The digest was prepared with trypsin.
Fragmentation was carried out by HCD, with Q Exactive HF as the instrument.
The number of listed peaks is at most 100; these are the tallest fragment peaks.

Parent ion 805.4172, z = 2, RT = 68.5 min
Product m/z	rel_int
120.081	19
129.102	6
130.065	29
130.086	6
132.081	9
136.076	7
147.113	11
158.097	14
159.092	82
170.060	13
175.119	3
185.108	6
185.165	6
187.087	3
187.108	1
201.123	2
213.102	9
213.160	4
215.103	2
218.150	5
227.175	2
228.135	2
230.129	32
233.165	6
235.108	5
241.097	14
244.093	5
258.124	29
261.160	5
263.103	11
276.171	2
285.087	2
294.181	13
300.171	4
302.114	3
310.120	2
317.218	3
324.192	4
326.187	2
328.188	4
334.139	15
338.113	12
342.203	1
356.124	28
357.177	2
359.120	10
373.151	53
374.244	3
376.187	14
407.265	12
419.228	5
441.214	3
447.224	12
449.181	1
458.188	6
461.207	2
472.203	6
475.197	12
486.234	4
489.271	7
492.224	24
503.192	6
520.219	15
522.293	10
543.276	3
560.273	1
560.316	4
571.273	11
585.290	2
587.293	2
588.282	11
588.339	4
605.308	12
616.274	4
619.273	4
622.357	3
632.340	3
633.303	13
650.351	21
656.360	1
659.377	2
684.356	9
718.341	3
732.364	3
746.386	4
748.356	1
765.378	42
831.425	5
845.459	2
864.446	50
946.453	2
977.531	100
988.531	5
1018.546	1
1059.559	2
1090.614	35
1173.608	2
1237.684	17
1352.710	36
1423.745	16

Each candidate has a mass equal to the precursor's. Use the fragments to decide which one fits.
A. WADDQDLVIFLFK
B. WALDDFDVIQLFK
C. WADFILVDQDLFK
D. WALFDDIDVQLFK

Answer: C

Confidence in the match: 99%
Peak identities: 147.113 y1; 294.181 y2; 407.265 y3; 522.293 y4; 650.351 y5; 765.378 y6; 864.446 y7; 977.531 y8; 489.271 y8^2; 1090.614 y9; 1237.684 y10; 1352.710 y11; 1423.745 y12; 258.124 b2; 373.151 b3; 520.219 b4; 633.303 b5; 746.386 b6; 845.459 b7; 129.102 y1-H2O; 130.086 y1-NH3; 276.171 y2-H2O; 632.340 y5-H2O; 748.356 y6-NH3; 230.129 a2; 492.224 a4; 605.308 a5; 185.165 internal LV-CO; 187.108 internal VD-CO; 213.160 internal LV; 215.103 internal VD; 227.175 internal IL; 233.165 internal FI-CO; 235.108 internal DF-CO; 244.093 internal DQ; 261.160 internal FI; 263.103 internal DF; 328.188 internal LVD; 334.139 internal ADF; 357.177 internal QDL; 359.120 internal DQD; 374.244 internal FIL; 376.187 internal DFI; 447.224 internal ADFI; 458.188 internal VDQD; 472.203 internal DQDL; 120.081 imm F; 159.092 imm W